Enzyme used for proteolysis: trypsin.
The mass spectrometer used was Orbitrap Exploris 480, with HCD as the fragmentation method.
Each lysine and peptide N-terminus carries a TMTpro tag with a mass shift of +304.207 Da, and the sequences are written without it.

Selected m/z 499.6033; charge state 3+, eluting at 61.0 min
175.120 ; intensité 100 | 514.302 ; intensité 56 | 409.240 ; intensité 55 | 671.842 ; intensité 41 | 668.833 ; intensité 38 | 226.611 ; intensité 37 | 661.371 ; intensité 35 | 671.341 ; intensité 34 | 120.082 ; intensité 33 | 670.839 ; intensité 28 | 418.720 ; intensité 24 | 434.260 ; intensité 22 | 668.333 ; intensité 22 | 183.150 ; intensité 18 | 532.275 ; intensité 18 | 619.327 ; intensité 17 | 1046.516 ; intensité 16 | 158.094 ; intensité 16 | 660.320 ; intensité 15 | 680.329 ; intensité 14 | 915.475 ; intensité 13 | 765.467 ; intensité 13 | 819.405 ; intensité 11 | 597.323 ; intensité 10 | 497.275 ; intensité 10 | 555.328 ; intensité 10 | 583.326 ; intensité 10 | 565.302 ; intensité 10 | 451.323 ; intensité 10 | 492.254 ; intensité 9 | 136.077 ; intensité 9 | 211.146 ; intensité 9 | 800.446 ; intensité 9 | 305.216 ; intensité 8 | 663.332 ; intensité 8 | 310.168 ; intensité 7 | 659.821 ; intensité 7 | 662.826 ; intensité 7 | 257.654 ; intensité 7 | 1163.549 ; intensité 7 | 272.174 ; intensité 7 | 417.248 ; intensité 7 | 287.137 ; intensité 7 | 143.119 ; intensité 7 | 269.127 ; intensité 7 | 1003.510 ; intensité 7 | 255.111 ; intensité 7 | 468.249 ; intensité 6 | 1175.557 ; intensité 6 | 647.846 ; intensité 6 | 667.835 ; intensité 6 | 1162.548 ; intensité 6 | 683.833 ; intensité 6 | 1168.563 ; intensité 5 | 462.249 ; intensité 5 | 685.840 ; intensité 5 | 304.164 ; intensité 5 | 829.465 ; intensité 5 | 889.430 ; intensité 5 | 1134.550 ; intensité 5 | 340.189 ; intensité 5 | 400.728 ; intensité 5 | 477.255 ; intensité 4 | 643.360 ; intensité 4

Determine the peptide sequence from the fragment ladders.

The precursor m/z of 499.6033 at charge 3+ translates to a neutral mass of 1495.788 Da.

y ladder from the C-terminus, baseline water + proton = 19.018:
y1 175.120: +156.102 = R
y2 304.164: +129.044 = E
y3 417.248: +113.084 = L/I
y4 514.302: +97.054 = P
y5 661.371: +147.069 = F
Going from the last y ion to the whole peptide (MH+): 835.42 = an unresolved gap

Series: b; read from: N-terminus; start: a proton (1.007):
b1 434.260: +433.253 = E with the terminal +304.21
b2 565.302: +131.042 = M
b3 680.329: +115.027 = D

Joining the ladders at b 680.329 and y 661.371: 156.10 = R

Matched to EMDRFPLER, 1495.778 Da calc. The steps do not tell L from I, so the letters chosen there are not shown by the ladders.

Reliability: confident
Fragment matches: {"120.082": "imm. F", "158.094": "y1-NH3", "175.120": "y1", "183.150": "int. PL-CO", "211.146": "int. PL", "257.654": "y4^2", "287.137": "y2-NH3", "304.164": "y2", "305.216": "intact tag", "340.189": "int. PLE", "400.728": "y6-NH3^2", "409.240": "y6^2", "417.248": "y3", "418.720": "b4^2", "434.260": "b1", "492.254": "b5^2", "497.275": "y4-NH3", "514.302": "y4", "532.275": "y8^2", "565.302": "b2", "597.323": "b7^2", "643.360": "y5-H2O", "661.371": "y5", "680.329": "b3", "800.446": "y6-NH3", "819.405": "b4-NH3", "915.475": "y7-NH3", "1046.516": "y8-NH3"}